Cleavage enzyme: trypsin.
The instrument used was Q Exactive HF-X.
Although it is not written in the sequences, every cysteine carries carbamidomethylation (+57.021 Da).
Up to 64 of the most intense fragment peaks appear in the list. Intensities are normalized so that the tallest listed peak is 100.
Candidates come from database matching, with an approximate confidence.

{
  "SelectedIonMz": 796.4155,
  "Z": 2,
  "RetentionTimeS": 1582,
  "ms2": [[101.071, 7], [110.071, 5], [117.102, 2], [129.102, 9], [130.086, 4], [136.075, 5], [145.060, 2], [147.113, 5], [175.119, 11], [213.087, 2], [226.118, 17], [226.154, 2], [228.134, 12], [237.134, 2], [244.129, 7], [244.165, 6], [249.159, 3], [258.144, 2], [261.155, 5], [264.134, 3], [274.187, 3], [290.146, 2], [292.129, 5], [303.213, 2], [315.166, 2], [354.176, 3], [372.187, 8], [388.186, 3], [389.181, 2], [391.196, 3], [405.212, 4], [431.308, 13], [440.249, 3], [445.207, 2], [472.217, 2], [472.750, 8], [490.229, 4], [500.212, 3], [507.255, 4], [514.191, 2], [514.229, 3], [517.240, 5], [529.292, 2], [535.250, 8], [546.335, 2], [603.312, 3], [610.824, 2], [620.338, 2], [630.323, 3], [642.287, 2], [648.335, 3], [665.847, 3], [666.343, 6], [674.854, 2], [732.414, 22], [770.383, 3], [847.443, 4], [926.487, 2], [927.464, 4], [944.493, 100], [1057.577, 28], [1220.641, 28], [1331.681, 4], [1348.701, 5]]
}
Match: GSVQYLPDWDKKR
Reliability: almost certain
Mods: none
Molecular formula: C72H110N20O21
Mass error: +0.6 ppm
Matched intensity: 83%
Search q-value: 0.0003
Explained peaks: 101.071 [imm. Q], 136.075 [imm. Y], 145.060 [b2], 175.119 [y1], 213.087 [int(PD)], 226.118 [b3-H2O], 228.134 [int(VQ)], 244.129 [b3], 264.134 [int(QY-CO)], 292.129 [int(QY)], 303.213 [y2], 315.166 [int(SVQ)], 354.176 [b4-H2O], 372.187 [b4], 391.196 [int(VQY)], 405.212 [int(QYL)], 431.308 [y3], 472.750 [y7 2+], 507.255 [a5], 514.191 [int(PDWD)], 517.240 [b5-H2O], 529.292 [y8 2+], 535.250 [b5], 546.335 [y4], 610.824 [y9 2+], 620.338 [a6], 630.323 [b6-H2O], 642.287 [int(PDWDK)], 648.335 [b6], 665.847 [y10-H2O 2+], 666.343 [y10-NH3 2+], 674.854 [y10 2+], 732.414 [y5], 770.383 [int(PDWDKK)], 847.443 [y6], 926.487 [y7-H2O], 927.464 [y7-NH3], 944.493 [y7], 1057.577 [y8], 1220.641 [y9], 1331.681 [y10-NH3], 1348.701 [y10]